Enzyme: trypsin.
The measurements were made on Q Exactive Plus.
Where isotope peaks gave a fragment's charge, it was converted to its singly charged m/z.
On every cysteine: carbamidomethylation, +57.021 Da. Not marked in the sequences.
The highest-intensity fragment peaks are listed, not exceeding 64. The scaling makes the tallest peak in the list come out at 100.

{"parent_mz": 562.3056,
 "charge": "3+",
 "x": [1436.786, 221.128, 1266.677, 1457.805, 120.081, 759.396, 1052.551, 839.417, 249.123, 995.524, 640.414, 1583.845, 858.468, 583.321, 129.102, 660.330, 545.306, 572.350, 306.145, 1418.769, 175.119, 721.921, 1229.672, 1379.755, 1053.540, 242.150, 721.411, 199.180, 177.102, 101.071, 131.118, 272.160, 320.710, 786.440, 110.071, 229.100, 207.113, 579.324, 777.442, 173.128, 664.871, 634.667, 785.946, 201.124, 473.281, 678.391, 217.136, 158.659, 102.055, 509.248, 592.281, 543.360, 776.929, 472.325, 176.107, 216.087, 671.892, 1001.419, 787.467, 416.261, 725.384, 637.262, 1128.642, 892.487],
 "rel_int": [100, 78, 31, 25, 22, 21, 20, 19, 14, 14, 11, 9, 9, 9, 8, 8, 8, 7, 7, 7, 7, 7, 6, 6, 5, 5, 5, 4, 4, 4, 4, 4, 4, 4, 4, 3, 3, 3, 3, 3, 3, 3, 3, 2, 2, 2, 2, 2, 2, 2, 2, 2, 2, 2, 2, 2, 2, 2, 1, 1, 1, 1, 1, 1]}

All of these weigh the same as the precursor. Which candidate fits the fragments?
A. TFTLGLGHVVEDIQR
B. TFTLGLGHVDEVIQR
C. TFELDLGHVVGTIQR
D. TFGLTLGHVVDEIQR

Option D, TFGLTLGHVVDEIQR. Matched b and y ions by option: 11 for A, 10 for B, 5 for C and 15 for D.

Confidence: confident, 99%
Peak annotations:
m/z 175.119: y(1)
m/z 416.261: y(3)
m/z 545.306: y(4)
m/z 660.330: y(5)
m/z 759.396: y(6)
m/z 858.468: y(7)
m/z 995.524: y(8)
m/z 1052.551: y(9)
m/z 583.321: y(10)++
m/z 1266.677: y(11)
m/z 1379.755: y(12)
m/z 1436.786: y(13)
m/z 1583.845: y(14)
m/z 249.123: b(2)
m/z 306.145: b(3)
m/z 1418.769: y(13)-H2O
m/z 221.128: a(2)
m/z 242.150: int IQ
m/z 272.160: int GLT
m/z 101.071: Q immonium
m/z 102.055: E immonium
m/z 110.071: H immonium
m/z 120.081: F immonium